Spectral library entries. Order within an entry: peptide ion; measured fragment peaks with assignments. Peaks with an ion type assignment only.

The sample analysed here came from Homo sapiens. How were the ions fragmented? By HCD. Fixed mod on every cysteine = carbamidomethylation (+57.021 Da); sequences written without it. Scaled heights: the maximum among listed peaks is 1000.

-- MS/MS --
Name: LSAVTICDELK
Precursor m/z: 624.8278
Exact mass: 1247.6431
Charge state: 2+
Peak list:
129.102 / 660 "y1-H2O+"
130.087 / 282 "y1-NH3+"
133.043 / 62 "imm(C(cam))"
143.118 / 347 "internal AV-CO"
147.113 / 324 "y1+"
159.077 / 64 "internal SA"
171.113 / 123 "internal AV"
173.128 / 413 "a2+"
183.113 / 852 "b2-H2O+"
187.145 / 233 "internal TI-CO"
197.128 / 139 "internal TI-H2O"
201.123 / 330 "b2+"
215.139 / 119 "internal TI"
254.150 / 1000 "b3-H2O+"
260.197 / 201 "y2+"
272.158 / 202 "b3+"
276.065 / 301 "internal CD"
371.231 / 60 "b4+"
405.107 / 462 "internal CDE"
504.265 / 164 "y4+"
518.192 / 180 "internal ICDE"
664.290 / 476 "y5+"
777.379 / 284 "y6+"
878.430 / 651 "y7+"
977.490 / 160 "y8+"
1048.532 / 161 "y9+"
1135.560 / 61 "y10+"
Match confidence: almost certain

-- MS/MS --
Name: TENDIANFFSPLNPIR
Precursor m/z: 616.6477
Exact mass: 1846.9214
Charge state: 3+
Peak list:
175.119 / 62 "y1+"
183.149 / 82 "internal PL-CO"
185.092 / 35 "internal SP"
186.087 / 35 "internal AN"
203.103 / 239 "a2+"
211.144 / 64 "internal PL"
230.077 / 36 "internal ND"
231.098 / 188 "b2+"
235.108 / 27 "internal FS"
325.187 / 71 "internal PLN"
343.160 / 68 "internal NDI"
355.222 / 252 "y6++"
368.231 / 37 "y3-NH3+"
385.257 / 176 "y3+"
398.738 / 28 "y7++"
442.156 / 25 "b4-H2O+"
460.168 / 152 "b4+"
482.275 / 30 "y4-NH3+"
499.299 / 300 "y4+"
545.255 / 76 "a5+"
555.236 / 29 "b5-H2O+"
573.252 / 107 "b5+"
612.380 / 164 "y5+"
626.278 / 34 "b6-H2O+"
644.288 / 60 "b6+"
709.435 / 1000 "y6+"
740.320 / 31 "b7-H2O+"
741.304 / 107 "b7-NH3+"
758.334 / 121 "b7+"
796.466 / 837 "y7+"
888.373 / 122 "b8-NH3+"
905.406 / 155 "b8+"
925.530 / 30 "y8-H2O+"
943.537 / 303 "y8+"
1090.600 / 26 "y9+"
Match confidence: almost certain

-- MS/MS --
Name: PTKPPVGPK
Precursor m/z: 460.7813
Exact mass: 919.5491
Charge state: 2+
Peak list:
129.102 / 289 "y1-H2O+"
171.113 / 170 "a2+"
199.108 / 131 "b2+"
212.139 / 39 "internal TK-H2O"
226.155 / 14 "y2-H2O+"
230.150 / 130 "internal TK"
244.165 / 32 "y2+"
294.181 / 19 "internal PPV"
297.684 / 24 "y6++"
301.187 / 65 "y3+"
309.192 / 13 "b3-H2O+"
327.202 / 52 "b3+"
351.202 / 27 "internal PPVG"
353.218 / 25 "y7-NH3++"
361.731 / 62 "y7++"
400.254 / 11 "y4+"
412.255 / 35 "y8++"
422.274 / 11 "internal KPPV"
451.776 / 25 "precursor-H2O++"
497.308 / 95 "y5+"
594.360 / 1000 "y6+"
620.377 / 13 "b6+"
677.396 / 20 "b7+"
722.455 / 284 "y7+"
805.492 / 20 "y8-H2O+"
823.503 / 279 "y8+"
Match confidence: almost certain